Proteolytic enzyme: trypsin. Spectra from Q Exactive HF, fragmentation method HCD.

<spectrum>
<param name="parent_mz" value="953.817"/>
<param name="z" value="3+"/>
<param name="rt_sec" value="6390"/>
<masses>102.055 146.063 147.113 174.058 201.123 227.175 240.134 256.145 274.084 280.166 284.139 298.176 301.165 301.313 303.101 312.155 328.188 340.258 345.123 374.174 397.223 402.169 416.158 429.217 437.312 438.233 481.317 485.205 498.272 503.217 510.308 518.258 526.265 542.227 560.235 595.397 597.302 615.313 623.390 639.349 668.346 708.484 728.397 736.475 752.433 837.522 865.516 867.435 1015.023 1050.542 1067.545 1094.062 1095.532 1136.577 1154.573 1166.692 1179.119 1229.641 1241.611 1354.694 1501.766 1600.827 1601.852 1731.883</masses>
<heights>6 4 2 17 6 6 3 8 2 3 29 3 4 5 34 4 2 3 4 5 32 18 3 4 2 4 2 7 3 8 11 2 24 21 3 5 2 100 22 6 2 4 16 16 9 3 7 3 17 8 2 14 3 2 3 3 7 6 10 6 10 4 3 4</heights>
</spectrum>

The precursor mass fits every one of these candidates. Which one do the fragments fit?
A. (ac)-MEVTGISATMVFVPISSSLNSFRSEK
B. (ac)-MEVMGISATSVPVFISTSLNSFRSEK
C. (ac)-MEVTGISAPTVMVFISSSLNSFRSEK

C, (ac)-MEVTGISAPTVMVFISSSLNSFRSEK. Totals of matched b and y ions: 16 for A, 7 for B and 19 for C.

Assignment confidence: 99%
Assignments: y1 at 147.113 | y7 at 867.435 | y9 at 1067.545 | y10 at 1154.573 | y11 at 1241.611 | y12 at 1354.694 | y13 at 1501.766 | y14 at 1600.827 | y15 at 1731.883 | y18²⁺ at 1015.023 | y19²⁺ at 1050.542 | y20²⁺ at 1094.062 | y22²⁺ at 1179.119 | y23²⁺ at 1229.641 | b1 at 174.058 | b2 at 303.101 | b3 at 402.169 | b4 at 503.217 | b5 at 560.235 | y10-H2O at 1136.577 | b4-H2O at 485.205 | b5-H2O at 542.227 | a1 at 146.063 | a3 at 374.174 | int. PTV-H2O at 280.166 | int. PTV at 298.176 | int. PTVM at 429.217 | E immonium at 102.055